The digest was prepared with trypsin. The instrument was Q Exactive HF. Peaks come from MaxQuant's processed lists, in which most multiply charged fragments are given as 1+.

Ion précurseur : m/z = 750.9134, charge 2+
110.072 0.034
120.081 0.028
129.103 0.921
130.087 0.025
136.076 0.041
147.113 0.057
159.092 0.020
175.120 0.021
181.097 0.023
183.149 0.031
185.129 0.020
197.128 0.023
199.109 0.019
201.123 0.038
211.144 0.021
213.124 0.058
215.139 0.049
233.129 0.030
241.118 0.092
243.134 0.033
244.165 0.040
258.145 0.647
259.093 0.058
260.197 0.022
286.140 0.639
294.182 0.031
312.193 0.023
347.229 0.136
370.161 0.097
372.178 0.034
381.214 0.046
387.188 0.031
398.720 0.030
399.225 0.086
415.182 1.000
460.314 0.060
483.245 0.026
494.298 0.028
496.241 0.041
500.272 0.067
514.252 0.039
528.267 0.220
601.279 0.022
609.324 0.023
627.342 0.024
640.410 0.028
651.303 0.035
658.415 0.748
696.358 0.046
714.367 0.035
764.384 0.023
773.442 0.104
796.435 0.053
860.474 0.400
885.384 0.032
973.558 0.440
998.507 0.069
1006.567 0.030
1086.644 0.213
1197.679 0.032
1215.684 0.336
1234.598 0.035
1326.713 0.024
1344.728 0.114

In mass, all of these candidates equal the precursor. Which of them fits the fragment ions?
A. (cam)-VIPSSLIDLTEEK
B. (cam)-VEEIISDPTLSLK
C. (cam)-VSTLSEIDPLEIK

Final answer: B, (cam)-VEEIISDPTLSLK. Matched b and y ions: 2 for A, 14 for B and 3 for C.

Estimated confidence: 0.85
Annotated peaks: b(3)+ (415.182), a(1)+ (129.103), y(6)+ (658.415), a(2)+ (258.145), b(2)+ (286.140), y(9)+ (973.558), y(8)+ (860.474), y(11)+ (1215.684), b(4)+ (528.267), y(10)+ (1086.644), y(3)+ (347.229), y(12)+ (1344.728), y(7)+ (773.442), internal PTLS (399.225), a(4)+ (500.272), y(4)+ (460.314), internal EE (259.093), y(1)+ (147.113), internal TL (215.139), internal IS (201.123), internal EEI (372.178), internal EI (243.134), y(11)-H2O+ (1197.679), a(3)+ (387.188), internal PTL-H2O (294.182), y(6)-H2O+ (640.410), y(1)-NH3+ (130.087), y(12)-H2O+ (1326.713), internal PT-H2O (181.097), internal PTL (312.193), internal TL-H2O (197.128), y(2)+ (260.197), internal PT (199.109)